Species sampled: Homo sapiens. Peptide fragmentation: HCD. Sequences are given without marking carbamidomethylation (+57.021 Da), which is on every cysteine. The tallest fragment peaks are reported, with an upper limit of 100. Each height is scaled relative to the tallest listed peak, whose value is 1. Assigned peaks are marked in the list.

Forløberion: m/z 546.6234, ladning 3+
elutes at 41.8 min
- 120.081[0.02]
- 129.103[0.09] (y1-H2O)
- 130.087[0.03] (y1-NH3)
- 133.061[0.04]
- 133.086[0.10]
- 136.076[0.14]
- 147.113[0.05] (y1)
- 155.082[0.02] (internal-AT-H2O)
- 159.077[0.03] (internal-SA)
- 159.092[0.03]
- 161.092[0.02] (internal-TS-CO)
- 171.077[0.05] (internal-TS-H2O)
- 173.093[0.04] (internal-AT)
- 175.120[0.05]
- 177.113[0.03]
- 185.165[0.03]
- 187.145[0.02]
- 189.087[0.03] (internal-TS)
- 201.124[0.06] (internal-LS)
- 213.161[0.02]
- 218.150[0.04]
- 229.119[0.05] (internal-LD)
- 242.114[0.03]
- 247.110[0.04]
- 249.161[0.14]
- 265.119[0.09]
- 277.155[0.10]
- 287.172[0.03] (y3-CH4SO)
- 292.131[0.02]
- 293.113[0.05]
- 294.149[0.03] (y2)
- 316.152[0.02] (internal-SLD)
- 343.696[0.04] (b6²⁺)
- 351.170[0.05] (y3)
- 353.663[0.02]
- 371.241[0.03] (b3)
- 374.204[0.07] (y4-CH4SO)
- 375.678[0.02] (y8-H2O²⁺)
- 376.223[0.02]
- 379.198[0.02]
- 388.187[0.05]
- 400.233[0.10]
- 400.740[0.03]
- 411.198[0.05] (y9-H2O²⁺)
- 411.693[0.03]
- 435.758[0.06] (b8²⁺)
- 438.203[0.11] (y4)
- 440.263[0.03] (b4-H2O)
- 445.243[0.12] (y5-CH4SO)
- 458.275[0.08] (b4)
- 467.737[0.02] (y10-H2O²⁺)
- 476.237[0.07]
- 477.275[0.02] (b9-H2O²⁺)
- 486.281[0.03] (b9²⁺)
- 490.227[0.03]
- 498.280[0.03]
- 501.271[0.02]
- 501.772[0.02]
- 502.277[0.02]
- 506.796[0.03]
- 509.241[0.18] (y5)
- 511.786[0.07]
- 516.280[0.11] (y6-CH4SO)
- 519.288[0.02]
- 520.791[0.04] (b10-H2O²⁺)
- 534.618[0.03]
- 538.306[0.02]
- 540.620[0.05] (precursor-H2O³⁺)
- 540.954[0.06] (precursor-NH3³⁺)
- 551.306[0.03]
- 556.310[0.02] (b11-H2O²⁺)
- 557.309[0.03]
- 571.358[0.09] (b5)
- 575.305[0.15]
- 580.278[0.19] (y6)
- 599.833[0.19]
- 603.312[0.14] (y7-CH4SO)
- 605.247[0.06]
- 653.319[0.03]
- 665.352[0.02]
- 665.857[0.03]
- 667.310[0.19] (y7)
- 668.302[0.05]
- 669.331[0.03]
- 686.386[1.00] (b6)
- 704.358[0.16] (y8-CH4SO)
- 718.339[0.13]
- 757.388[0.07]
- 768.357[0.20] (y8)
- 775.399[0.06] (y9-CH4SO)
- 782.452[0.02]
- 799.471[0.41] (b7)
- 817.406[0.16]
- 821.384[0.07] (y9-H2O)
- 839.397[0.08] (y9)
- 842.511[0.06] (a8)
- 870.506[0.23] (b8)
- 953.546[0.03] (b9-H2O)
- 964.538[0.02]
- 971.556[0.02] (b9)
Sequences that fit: {"RTLSLDLATSAASGM[+15.9949]K": "99%"}
Elemental formula: C67H120N20O25S
Precursor error: +1.8 ppm
Share of listed intensity explained: 64%
Bonds covered: 13 of 15
From protein: Protocadherin-12 (PCDH12, Q9NPG4)
Residues: 1144-1159
Protein's organism: Homo sapiens
Residues whose order the peaks leave open: R1-L3